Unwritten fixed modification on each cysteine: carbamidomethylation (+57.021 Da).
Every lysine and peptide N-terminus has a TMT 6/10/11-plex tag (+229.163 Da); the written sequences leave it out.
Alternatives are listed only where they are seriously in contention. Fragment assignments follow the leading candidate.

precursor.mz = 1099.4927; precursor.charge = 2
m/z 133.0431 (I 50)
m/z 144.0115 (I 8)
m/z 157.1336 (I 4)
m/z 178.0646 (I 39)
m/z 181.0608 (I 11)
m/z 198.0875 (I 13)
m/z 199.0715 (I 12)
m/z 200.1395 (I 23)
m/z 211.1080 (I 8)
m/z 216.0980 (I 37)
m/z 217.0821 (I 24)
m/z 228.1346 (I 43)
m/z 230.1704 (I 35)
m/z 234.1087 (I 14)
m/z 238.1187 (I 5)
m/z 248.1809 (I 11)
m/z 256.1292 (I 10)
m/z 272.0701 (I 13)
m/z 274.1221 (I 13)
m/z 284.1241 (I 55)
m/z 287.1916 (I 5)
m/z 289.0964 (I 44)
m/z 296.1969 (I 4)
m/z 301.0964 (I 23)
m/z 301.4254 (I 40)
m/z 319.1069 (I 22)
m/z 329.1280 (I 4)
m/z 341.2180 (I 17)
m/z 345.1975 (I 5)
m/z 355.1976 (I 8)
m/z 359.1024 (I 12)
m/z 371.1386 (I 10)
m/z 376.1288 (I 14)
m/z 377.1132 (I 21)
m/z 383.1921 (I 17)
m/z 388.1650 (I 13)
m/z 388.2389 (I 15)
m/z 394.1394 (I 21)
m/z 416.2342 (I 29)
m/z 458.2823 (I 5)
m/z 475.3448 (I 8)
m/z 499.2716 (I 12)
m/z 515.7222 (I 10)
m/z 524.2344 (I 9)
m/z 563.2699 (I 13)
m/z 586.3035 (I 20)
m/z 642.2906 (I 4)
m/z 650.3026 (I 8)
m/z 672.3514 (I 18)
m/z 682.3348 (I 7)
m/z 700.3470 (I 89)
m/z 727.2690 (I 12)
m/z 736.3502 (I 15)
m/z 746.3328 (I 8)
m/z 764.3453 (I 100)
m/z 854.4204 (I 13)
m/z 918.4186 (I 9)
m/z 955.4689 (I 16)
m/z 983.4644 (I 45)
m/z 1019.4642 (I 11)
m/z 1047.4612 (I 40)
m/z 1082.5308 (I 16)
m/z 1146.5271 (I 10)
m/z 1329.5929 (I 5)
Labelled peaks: 234.1087 is y2 +QS | 394.1394 is y3 +C | 287.1916 is b1 +G | 416.2342 is b2 +E | 563.2699 is b3 +M(ox) | 650.3026 is b4 +S | 764.3453 is b5 +N | 918.4186 is b7 +PG | 1047.4612 is b8 +E | 1146.5271 is b9 +V | 216.0980 is y2-H2O | 217.0821 is y2-NH3 | 376.1288 is y3-H2O | 377.1132 is y3-NH3 | 499.2716 is b3-CH4SO | 586.3035 is b4-CH4SO | 700.3470 is b5-CH4SO | 746.3328 is b5-H2O | 854.4204 is b7-CH4SO | 983.4644 is b8-CH4SO | 1082.5308 is b9-CH4SO | 1329.5929 is b11-CH4SO | 388.2389 is a2 | 736.3502 is a5 | 1019.4642 is a8 | 284.1241 is internal-PGE | 301.0964 is internal-CSA-H2O | 319.1069 is internal-CSA | 341.2180 is internal-LNL | 383.1921 is internal-PGEV | 388.1650 is internal-NLC | 133.0431 is imm(C(cam)) | 230.1704 is tag ion
Peptide: GEM(ox)SNPGEVCSALNLCQS, probability 0.99
Elemental formula: C84[13C]4H145N24[15N]O34S3; Intensity explained: 66%; Bond coverage: 10 of 17; Organism: Mus musculus; Observed mass: 2196.971 Da; Specificity: one end was not made by the enzyme; Residues the ladder does not order: P6-G7, C10-L15, Q17-S18

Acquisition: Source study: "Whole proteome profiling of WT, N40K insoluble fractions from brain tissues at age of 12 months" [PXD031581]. The sample derives from Mus musculus. Cleaved with trypsin. Recorded with HCD fragmentation (instrument: Q Exactive HF).